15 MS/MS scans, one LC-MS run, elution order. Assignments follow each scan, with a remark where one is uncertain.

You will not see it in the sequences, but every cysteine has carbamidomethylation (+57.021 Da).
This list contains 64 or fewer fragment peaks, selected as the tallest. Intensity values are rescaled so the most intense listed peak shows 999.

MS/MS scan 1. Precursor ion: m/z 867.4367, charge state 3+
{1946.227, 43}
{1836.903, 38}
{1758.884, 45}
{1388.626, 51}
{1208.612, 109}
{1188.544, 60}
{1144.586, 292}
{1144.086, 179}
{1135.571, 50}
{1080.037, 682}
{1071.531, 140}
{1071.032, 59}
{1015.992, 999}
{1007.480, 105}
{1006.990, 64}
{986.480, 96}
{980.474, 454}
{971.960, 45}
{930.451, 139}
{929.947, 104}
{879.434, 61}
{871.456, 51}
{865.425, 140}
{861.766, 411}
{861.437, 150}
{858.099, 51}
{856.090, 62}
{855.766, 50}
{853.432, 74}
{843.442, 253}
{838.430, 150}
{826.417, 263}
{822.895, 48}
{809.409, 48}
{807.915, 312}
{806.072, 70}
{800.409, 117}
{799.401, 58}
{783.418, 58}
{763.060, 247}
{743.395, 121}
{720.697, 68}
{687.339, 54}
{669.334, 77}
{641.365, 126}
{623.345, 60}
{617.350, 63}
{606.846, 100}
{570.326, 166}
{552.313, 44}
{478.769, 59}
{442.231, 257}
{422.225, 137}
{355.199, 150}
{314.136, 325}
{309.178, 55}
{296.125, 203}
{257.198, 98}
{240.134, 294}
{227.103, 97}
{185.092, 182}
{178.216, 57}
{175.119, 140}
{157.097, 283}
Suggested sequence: FLNVIERHPVDISAIPEQRWK + an iron(III) ion in place of three protons (+52.911 Da) (site open), tentative
Annotated peaks:
617.350	y4
309.178	y4 2+
843.442	y6
422.225	y6 2+
478.769	y7 2+
1007.480	y16 2+
822.895	b14 2+
879.434	b15 2+
826.417	y6-NH3
570.326	b5-NH3
1836.903	b16-H2O
861.437	p-H2O 3+
861.766	p-NH3 3+

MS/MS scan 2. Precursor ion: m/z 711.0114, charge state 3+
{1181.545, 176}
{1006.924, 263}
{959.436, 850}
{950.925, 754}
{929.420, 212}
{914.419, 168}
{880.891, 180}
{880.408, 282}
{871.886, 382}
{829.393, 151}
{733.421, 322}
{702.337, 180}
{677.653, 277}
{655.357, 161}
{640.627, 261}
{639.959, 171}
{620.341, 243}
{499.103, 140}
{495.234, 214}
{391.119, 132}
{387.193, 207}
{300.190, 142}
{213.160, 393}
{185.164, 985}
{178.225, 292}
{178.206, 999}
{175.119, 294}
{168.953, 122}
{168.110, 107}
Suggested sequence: VISAPEMRQESEQGPCRR at M+1, fairly confident
Mods: only the fixed ones; Formula: C85H144N30O30S2; Matched intensity: 55%; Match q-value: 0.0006; From protein: Insulin-like growth factor-binding protein 5 (IGFBP5, F6YKJ0); Species: Macaca mulatta
Annotated peaks:
175.119	y1
387.193	y6 2+
495.234	y8 2+
880.408	y14 2+
959.436	y16 2+
639.959	y16 3+
677.653	y17 3+
213.160	b2
300.190	b3
871.886	y14-NH3 2+
950.925	y16-NH3 2+
185.164	a2

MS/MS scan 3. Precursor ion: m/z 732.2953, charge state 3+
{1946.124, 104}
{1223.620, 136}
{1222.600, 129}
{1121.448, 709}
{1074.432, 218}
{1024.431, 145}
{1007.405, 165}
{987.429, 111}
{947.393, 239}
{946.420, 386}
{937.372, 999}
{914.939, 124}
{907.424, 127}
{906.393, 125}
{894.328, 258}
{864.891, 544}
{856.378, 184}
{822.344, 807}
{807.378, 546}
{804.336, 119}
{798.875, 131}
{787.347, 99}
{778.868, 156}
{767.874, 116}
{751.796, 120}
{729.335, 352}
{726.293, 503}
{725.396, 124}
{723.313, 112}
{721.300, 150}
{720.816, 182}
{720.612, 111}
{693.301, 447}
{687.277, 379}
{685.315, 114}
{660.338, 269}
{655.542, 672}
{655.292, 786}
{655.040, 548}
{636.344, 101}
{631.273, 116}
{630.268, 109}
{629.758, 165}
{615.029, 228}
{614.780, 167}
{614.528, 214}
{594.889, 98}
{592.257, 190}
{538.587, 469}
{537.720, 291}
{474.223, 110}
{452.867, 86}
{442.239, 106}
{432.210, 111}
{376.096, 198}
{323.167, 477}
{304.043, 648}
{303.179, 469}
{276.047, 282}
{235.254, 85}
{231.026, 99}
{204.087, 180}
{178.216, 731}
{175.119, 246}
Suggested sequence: no peptide assigned

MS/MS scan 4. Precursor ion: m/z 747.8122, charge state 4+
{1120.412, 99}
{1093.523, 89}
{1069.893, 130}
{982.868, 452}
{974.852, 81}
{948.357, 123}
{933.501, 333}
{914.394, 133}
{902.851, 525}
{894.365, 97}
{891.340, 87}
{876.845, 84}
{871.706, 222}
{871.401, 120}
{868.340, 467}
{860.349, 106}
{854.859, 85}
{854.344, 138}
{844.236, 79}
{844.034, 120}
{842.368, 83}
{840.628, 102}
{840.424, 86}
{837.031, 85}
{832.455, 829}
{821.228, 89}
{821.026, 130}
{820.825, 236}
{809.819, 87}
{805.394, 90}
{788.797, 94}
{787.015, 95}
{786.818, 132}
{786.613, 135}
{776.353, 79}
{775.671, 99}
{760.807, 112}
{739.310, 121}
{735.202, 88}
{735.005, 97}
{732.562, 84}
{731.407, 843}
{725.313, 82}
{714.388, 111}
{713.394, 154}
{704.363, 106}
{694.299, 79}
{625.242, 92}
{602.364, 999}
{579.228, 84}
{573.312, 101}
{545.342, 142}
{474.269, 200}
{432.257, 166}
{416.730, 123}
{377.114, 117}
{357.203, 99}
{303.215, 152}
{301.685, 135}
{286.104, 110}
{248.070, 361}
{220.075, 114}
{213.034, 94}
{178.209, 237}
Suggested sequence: SCESNSPFPVHPGTAECCTTEGLERK with a calcium ion in place of two protons (+37.947 Da) (unlocalised), tentative
Annotated peaks:
303.215	y2
432.257	y3
545.342	y4
602.364	y5
301.685	y5 2+
731.407	y6
832.455	y7
416.730	y7 2+
933.501	y8
1093.523	y9
842.368	y22 3+
914.394	y24 3+
248.070	b2
377.114	b3
868.340	b16 2+
948.357	b17 2+
713.394	y6-H2O
357.203	y6-H2O 2+
891.340	b8-H2O
1069.893	b19-H2O 2+
1120.412	b20-H2O 2+
220.075	a2

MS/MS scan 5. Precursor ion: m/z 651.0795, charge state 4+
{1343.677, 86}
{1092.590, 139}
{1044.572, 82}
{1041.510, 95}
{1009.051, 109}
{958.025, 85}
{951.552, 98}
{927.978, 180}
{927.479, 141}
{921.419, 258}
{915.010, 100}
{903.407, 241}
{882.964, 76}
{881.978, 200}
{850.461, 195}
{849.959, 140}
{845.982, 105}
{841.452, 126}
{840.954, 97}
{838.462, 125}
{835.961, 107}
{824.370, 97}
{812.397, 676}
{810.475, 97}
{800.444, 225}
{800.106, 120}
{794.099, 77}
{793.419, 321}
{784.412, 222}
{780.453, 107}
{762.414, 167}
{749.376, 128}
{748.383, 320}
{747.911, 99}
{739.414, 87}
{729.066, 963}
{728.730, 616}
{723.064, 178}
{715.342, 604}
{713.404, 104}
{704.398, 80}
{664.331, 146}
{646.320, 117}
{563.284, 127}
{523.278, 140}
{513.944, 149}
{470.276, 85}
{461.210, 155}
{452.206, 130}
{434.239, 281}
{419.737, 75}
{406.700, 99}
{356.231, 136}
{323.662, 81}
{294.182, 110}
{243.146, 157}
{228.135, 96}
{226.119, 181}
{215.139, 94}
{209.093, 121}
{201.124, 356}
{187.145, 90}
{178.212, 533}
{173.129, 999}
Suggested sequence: unknown

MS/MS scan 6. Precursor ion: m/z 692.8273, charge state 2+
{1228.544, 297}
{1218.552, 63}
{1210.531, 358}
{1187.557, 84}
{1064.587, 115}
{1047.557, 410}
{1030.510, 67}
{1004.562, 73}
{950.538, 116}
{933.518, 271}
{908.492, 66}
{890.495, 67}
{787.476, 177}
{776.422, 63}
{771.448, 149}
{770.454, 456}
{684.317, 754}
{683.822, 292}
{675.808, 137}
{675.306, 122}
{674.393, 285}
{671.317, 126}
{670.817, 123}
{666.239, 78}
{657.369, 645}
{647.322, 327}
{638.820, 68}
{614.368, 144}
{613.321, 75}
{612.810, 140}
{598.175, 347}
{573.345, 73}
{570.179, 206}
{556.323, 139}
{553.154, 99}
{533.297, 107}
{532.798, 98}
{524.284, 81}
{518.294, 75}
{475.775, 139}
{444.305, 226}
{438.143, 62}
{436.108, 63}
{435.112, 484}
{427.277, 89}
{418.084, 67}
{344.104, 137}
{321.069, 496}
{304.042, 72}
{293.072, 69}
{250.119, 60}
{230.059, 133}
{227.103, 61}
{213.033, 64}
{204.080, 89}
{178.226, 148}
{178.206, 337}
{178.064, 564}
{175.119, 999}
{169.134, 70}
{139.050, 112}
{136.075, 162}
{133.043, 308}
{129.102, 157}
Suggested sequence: CCNYITELRR, confident
Mods: only the fixed ones; Formula: C56H93N19O18S2; Matched intensity: 65%; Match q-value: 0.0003
Annotated peaks:
175.119	y1
444.305	y3
573.345	y4
674.393	y5
787.476	y6
950.538	y7
475.775	y7 2+
1064.587	y8
532.798	y8 2+
612.810	y9 2+
321.069	b2
435.112	b3
598.175	b4
1210.531	b9
427.277	y3-NH3
556.323	y4-NH3
657.369	y5-NH3
770.454	y6-NH3
933.518	y7-NH3
1047.557	y8-NH3
524.284	y8-NH3 2+
418.084	b3-NH3
133.043	a1
293.072	a2
570.179	a4
683.822	p-H2O 2+
684.317	p-NH3 2+
438.143	CNY internal
136.075	imm(Y)
533.297	y8 2+ M+1

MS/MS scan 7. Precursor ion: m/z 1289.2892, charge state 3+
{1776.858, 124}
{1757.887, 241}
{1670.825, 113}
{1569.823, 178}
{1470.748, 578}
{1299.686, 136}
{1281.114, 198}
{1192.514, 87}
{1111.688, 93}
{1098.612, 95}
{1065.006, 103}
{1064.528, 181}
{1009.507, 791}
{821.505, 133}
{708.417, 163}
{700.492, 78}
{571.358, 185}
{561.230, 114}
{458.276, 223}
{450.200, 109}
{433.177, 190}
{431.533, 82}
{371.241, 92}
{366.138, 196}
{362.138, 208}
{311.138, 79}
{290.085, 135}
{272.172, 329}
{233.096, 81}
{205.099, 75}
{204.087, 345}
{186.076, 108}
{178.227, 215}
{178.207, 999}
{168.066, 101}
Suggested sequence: RELSEAEQATRTM(ox)EAQPYSTVGNSNNYLHLSVPR at M+1, leaning; RELSEAEQATRTM(ox)EAQ(deam)PYSTVGNSNNYLHLSVPR, doubtful; RELSEAEQ(deam)ATRTM(ox)EAQPYSTVGNSNNYLHLSVPR, doubtful
Annotated peaks, taking the likeliest candidate:
272.172	y2
371.241	y3
458.276	y4
571.358	y5
708.417	y6
821.505	y7
1098.612	y9
1299.686	y11
1470.748	y13
1569.823	y14
1757.887	y16
1009.507	y18 2+
1064.528	y19-H2O 2+

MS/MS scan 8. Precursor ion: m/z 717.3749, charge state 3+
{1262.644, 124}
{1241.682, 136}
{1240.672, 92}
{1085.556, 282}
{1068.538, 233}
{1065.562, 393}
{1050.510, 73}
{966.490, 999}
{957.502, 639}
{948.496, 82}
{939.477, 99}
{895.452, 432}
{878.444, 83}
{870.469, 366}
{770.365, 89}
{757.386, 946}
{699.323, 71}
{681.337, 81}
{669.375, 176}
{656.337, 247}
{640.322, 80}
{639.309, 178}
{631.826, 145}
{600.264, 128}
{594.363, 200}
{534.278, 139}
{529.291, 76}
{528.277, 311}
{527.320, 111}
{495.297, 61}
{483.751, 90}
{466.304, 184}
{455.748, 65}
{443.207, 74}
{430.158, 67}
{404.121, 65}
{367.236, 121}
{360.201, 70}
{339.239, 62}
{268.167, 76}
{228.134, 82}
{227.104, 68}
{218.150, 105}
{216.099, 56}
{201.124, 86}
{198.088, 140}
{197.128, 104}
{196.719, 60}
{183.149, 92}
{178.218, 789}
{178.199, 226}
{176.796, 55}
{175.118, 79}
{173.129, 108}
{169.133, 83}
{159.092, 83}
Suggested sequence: VPVAVQGEDAVQSLTQGD(-h2o)GVAK, fairly confident
Mods: dehydration on D18; Formula: C92H152N26O33; Matched intensity: 67%; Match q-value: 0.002
Annotated peaks:
218.150	y2
528.277	y6
656.337	y7
757.386	y8
870.469	y9
957.502	y10
1085.556	y11
197.128	b2
367.236	b4
466.304	b5
594.363	b6
895.452	b9
966.490	b10
1065.562	b11
201.124	y2-NH3
639.309	y7-NH3
1068.538	y11-NH3
534.278	y11-H2O 2+
770.365	y16-NH3 2+
1262.644	b13-H2O
169.133	a2
339.239	a4
198.088	QS-H2O internal
216.099	QS internal
228.134	VQ internal
268.167	PVA internal
430.158	QGED internal
495.297	PVAVQ internal

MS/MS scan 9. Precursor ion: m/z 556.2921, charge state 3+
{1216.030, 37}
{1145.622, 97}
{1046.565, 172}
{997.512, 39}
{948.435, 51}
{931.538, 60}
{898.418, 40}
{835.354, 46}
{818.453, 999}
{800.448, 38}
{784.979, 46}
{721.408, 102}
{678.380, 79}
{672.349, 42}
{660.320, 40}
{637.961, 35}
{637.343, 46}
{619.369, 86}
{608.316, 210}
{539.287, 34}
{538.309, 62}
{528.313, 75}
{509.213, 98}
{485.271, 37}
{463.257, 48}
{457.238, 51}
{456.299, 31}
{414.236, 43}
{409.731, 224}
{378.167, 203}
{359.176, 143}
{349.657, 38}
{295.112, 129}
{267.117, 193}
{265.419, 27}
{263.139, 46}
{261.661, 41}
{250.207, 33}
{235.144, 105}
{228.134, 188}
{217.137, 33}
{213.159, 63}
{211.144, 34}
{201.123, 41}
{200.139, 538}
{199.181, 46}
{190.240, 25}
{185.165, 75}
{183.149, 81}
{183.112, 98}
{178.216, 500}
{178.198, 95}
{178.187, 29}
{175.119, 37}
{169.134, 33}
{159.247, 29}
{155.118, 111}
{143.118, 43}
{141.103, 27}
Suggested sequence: NLMYVDIPIVD(-h2o)HQK, leaning
Annotated peaks:
608.316	y5
721.408	y6
818.453	y7
409.731	y7 2+
931.538	y8
1046.565	y9
228.134	b2
359.176	b3
800.448	y7-H2O
200.139	a2
183.149	IP-CO internal
185.165	IV-CO internal
211.144	IP internal
213.159	IV internal
235.144	YV-CO internal
263.139	YV internal
267.117	MY-CO internal
295.112	MY internal
378.167	YVD internal
672.349	PIVD(-h2o)HQ internal

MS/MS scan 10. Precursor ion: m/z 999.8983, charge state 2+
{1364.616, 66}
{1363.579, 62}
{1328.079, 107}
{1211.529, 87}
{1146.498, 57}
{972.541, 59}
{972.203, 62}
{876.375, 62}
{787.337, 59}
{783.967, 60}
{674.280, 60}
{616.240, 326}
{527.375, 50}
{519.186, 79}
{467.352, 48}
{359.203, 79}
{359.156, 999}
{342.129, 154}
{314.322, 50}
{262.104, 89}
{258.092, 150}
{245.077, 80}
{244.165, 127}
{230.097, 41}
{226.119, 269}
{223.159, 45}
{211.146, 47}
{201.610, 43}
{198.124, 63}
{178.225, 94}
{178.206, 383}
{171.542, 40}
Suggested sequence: MSTGMDSLASTDWPCPQD, tentative
Annotated peaks:
262.104	y2
359.156	y3
519.186	y4
616.240	y5
245.077	y2-NH3
342.129	y3-NH3
876.375	b9-H2O
198.124	PQ-CO internal
226.119	PQ internal
230.097	PC-CO internal
258.092	PC internal

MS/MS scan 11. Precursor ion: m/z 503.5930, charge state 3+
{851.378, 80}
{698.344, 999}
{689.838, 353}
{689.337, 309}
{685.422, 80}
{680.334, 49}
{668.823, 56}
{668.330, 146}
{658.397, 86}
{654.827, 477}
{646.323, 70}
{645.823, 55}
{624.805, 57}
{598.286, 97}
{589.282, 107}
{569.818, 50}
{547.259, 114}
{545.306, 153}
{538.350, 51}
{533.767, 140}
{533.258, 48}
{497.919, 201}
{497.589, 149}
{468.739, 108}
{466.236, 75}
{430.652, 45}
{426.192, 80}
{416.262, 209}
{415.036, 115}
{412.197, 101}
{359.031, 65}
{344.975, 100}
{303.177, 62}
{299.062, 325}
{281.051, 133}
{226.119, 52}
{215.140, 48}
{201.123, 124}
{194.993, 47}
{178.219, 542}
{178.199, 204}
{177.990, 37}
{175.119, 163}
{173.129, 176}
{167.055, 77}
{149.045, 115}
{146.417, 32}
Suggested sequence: LSLEIEQLELQR with a calcium ion in place of two protons (+37.947 Da); the site is not settled, fairly confident
Annotated peaks:
175.119	y1
303.177	y2
416.262	y3
545.306	y4
533.767	y8 2+
598.286	y9 2+
654.827	y10 2+
698.344	y11 2+
201.123	b2
851.378	b7
589.282	y9-H2O 2+
645.823	y10-H2O 2+
689.337	y11-H2O 2+
689.838	y11-NH3 2+
173.129	a2
497.589	p-H2O 3+
497.919	p-NH3 3+
646.323	y10-H2O 2+ M+1

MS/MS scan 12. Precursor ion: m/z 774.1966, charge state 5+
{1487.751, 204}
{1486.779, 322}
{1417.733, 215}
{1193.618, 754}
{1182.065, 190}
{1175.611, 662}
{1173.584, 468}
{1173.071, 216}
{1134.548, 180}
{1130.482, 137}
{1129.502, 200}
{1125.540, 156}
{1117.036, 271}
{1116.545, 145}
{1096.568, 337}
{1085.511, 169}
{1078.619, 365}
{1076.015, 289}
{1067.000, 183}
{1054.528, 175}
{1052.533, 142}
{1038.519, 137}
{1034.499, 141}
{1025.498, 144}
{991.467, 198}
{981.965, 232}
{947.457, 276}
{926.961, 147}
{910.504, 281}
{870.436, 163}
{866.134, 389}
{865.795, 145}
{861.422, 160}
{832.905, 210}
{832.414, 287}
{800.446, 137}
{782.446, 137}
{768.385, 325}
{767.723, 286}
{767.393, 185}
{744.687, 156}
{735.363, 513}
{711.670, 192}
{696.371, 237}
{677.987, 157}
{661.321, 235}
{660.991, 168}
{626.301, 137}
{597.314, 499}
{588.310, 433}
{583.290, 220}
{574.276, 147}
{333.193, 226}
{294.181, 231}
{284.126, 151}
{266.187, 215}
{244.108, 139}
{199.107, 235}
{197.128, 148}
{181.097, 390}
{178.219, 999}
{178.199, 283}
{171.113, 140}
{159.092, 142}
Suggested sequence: not identified

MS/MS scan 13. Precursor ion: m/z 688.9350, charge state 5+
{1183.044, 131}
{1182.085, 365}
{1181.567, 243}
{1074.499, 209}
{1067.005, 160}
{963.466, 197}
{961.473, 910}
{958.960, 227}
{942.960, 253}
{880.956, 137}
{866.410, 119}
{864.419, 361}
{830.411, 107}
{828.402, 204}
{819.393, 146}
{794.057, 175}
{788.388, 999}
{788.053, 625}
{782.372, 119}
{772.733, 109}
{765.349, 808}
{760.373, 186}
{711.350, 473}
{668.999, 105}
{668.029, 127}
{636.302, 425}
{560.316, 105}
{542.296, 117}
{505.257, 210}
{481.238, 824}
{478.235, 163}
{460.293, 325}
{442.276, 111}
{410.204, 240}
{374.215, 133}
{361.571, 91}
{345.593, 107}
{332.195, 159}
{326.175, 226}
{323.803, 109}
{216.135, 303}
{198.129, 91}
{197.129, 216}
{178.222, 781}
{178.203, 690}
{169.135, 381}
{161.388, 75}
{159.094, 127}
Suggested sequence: SKFDPSLTQRDSFHLDEQFTVPVEMMQAR at M+1, fairly confident
Mods: none; Formula: C150H231N41O48S2; Matched intensity: 47%; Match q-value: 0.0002
Annotated peaks:
374.215	y3
505.257	y4
636.302	y5
765.349	y6
864.419	y7
961.473	y8
481.238	y8 2+
216.135	b2
478.235	b4
711.350	b18 3+
760.373	b19 3+
794.057	b20 3+
1074.499	y18-NH3 2+
198.129	b2-H2O
1181.567	b20-H2O 2+
169.135	VP-CO internal
197.129	VP internal
326.175	PVE internal

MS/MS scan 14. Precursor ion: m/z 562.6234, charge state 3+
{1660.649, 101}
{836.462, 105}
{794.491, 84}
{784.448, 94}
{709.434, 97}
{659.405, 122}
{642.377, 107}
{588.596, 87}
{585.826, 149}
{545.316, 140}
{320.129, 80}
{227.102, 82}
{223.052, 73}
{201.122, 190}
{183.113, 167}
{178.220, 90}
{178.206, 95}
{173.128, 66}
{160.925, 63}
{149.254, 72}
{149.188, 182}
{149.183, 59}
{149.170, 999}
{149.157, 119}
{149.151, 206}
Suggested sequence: EPPETQSWARRATR at M+1, tentative
Annotated peaks:
659.405	y5
227.102	b2
642.377	y5-NH3

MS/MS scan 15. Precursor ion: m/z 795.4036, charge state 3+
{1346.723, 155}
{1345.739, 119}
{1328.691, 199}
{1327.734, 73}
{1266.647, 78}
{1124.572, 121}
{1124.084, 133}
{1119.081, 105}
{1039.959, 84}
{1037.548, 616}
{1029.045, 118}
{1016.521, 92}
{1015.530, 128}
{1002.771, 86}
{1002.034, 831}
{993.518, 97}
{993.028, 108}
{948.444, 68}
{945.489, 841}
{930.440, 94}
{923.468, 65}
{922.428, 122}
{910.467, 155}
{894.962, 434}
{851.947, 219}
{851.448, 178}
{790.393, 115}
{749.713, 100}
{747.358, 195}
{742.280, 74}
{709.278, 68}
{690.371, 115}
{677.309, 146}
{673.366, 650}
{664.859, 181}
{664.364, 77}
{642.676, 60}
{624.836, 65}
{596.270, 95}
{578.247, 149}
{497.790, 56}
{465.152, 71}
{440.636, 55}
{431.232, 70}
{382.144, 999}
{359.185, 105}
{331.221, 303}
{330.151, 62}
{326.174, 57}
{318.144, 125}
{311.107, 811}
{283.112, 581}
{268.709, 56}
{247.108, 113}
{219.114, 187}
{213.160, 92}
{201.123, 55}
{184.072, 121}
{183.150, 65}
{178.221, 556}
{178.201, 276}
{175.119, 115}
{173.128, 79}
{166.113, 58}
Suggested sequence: none found

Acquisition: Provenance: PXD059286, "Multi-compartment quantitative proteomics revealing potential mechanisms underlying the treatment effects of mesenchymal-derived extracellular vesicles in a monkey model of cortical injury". The sample originates from Macaca mulatta. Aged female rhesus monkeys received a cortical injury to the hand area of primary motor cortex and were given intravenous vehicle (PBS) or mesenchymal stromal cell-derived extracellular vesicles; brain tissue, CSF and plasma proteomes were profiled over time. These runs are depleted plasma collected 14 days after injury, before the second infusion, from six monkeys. Experimental condition: material: depleted plasma; health: cortical injury of primary motor cortex; time: 14 days after injury (before second infusion). The digest was prepared with trypsin. The spectra come from Orbitrap Fusion Lumos, and fragmentation was by HCD.